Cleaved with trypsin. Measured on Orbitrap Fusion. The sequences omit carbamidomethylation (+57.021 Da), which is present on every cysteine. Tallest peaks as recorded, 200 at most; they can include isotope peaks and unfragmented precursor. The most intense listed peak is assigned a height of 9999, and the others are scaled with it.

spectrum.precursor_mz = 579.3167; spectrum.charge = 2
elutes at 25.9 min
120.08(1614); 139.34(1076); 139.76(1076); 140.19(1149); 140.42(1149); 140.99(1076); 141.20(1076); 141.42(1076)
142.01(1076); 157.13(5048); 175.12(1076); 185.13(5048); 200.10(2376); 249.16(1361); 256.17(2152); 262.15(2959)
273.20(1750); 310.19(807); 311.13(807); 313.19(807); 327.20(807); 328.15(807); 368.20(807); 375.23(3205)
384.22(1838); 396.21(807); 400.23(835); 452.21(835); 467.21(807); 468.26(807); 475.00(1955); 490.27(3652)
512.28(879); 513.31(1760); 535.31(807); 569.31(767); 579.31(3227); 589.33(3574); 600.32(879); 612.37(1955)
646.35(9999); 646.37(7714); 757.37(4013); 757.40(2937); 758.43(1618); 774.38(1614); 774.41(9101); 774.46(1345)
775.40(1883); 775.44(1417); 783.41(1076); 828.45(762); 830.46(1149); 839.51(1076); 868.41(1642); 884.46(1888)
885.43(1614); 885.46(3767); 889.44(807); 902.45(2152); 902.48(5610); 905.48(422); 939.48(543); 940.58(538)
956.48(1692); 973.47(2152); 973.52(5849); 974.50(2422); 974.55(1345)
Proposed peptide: ALAQQGVDISR, very high, 99%
Bond coverage: 9 of 10
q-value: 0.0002
Precursor neutral mass: 1156.619 Da
Order not shown by the fragments: A1-L2
What each peak is:
- y1, 175.12
- y2, 262.15
- y3, 375.23
- y4, 490.27
- y5, 589.33
- y6, 646.35
- y7, 774.41
- y8, 902.48
- y9, 973.52
- b2, 185.13
- b3, 256.17
- b4, 384.22
- b5, 512.28
- b6, 569.31
- b8, 783.41
- y7-NH3, 757.37
- y8-H2O, 884.46
- y8-NH3, 885.43
- y9-NH3, 956.48
- a2, 157.13
- internal AQ, 200.10
- internal LAQ, 313.19